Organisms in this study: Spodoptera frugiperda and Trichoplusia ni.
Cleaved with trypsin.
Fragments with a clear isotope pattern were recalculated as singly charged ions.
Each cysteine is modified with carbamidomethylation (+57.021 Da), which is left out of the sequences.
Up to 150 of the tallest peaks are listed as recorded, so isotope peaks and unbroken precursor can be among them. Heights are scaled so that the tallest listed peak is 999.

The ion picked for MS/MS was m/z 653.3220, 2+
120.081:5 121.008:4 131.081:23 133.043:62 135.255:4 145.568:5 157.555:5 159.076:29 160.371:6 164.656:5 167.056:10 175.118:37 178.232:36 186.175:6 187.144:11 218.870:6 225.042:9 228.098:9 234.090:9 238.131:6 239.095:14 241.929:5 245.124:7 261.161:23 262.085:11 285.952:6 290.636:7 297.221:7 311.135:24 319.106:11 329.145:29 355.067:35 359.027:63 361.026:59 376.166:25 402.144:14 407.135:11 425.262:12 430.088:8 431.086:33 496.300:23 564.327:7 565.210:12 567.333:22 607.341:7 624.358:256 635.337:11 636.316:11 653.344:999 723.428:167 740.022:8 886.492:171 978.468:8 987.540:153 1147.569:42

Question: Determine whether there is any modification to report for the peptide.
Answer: No, there is none to report.

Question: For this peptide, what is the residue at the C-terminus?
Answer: The residue is arginine (R).

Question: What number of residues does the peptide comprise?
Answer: Its length is 12 residues.

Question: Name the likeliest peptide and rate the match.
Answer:
1) SACTYVGAAHLR, 99%

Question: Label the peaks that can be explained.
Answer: y1 +R at 175.118 | y3 +HL at 425.262 | y4 +A at 496.300 | y5 +A at 567.333 | y6 +G at 624.358 | y7 +V at 723.428 | y8 +Y at 886.492 | y9 +T at 987.540 | y10 +C at 1147.569 | b2 +SA at 159.076 | b3 +C at 319.106 | y6-NH3 at 607.341 | b4-H2O at 402.144 | b5-H2O at 565.210 | a2 at 131.081 | int CT-CO at 234.090 | int CT at 262.085 | C(cam) immonium at 133.043